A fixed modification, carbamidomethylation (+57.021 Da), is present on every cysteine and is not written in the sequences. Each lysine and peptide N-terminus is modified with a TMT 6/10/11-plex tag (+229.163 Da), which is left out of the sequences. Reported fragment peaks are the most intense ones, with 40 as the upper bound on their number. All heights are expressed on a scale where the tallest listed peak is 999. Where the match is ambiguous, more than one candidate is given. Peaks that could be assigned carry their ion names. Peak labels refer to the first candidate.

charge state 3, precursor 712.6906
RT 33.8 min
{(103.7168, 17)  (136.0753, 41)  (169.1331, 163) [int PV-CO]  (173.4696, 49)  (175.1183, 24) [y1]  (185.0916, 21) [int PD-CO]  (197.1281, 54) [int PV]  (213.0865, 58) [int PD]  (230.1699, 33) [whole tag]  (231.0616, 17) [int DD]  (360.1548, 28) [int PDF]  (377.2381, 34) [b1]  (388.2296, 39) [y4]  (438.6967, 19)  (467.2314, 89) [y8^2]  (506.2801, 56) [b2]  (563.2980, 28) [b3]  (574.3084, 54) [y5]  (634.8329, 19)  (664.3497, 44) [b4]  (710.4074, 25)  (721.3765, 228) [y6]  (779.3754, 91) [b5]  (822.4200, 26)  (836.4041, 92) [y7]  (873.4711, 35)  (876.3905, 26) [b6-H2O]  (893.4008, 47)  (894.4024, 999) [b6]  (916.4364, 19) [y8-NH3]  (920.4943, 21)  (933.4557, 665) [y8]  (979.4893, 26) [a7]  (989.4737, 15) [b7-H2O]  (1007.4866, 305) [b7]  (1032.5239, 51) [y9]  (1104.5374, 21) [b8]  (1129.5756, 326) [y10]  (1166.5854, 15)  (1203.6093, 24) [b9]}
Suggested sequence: FEGTDDIPVPDFWGGVR [almost certain, 99%]
Modifications: only the fixed ones
Molecular formula: C96[13C]4H143N22[15N]O29
Precursor mass error: -1.3 ppm
Intensity explained: 92%
Cleavages seen: 14 of 16
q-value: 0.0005
Protein match: pyridoxal 5'-phosphate synthase (CTHT_0032540, G0S578)
Position in protein: 211-227
Measured neutral mass: 2135.050 Da
Residues whose order the peaks leave open: G14-V16

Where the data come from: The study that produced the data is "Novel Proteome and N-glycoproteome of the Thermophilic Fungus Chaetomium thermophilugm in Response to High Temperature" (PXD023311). The sample was taken from Thermochaetoides thermophila. Conditions of this sample: strain: CGMCC 3.17990; material: mycelium; medium: CCM medium; time: 3 days growth; temperature: 30, 50 and 55 °C mixed in one TMT set; fraction: 16. Proteins were proteolysed with trypsin. Acquisition details: instrument Q Exactive Plus, fragmentation HCD.